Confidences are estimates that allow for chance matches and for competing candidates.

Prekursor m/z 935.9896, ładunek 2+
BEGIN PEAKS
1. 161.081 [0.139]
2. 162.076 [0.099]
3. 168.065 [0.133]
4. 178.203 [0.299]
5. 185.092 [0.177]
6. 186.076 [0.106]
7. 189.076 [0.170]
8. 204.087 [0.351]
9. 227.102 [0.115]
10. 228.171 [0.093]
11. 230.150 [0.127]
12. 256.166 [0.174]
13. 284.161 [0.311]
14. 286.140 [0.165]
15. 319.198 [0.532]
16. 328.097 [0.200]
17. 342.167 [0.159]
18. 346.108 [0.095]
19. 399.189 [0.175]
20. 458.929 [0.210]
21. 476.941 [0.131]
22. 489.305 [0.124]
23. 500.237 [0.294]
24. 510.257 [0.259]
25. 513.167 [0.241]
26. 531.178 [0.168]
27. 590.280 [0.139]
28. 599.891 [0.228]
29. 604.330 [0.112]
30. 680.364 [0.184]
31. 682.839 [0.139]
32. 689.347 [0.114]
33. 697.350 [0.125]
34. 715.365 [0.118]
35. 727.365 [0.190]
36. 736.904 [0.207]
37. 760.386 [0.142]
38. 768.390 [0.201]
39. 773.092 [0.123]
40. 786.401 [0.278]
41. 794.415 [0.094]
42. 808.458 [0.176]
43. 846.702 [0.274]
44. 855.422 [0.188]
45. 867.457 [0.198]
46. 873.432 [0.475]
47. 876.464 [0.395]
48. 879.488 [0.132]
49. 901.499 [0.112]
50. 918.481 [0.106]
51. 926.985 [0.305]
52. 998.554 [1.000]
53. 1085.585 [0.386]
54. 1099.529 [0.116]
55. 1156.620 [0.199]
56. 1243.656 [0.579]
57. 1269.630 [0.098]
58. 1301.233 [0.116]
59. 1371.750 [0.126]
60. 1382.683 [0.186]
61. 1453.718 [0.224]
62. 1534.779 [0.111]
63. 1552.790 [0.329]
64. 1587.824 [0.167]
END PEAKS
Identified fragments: 185.092 b2, 228.171 int. VK, 230.150 int. TK, 256.166 a3, 284.161 b3, 286.140 int. AVD, 319.198 y3, 399.189 b4, 489.305 y5, 500.237 b5, 510.257 int. PPTVD, 604.330 y6, 682.839 b14-H2O(2+), 697.350 b7-H2O, 715.365 b7, 727.365 b15(2+), 736.904 y15(2+), 768.390 b8-H2O, 786.401 b8, 794.415 y16(2+), 855.422 b9-H2O, 867.457 b18-H2O(2+), 873.432 b9, 876.464 b18(2+), 901.499 y9, 926.985 precursor-H2O(2+), 998.554 y10, 1085.585 y11, 1156.620 y12, 1243.656 y13, 1371.750 y14, 1382.683 b14, 1453.718 b15, 1534.779 b16-H2O, 1552.790 b16, 1587.824 y16
Rank 1: [Acetyl]-AAVDTKSASPPTVDAVKAT - 99%
Calculated monoisotopic mass: 1869.9684 Da
Precursor mass error: -2.0 ppm
Explained intensity: 66%
Species: Physcomitrium patens
Residues whose order the peaks leave open: A1-A2, P11-V13, K17-A18

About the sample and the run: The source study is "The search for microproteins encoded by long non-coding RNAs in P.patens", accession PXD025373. The sample was prepared from Physcomitrium patens. Protease: none. Fragment spectra were generated by HCD and measured on Q Exactive HF.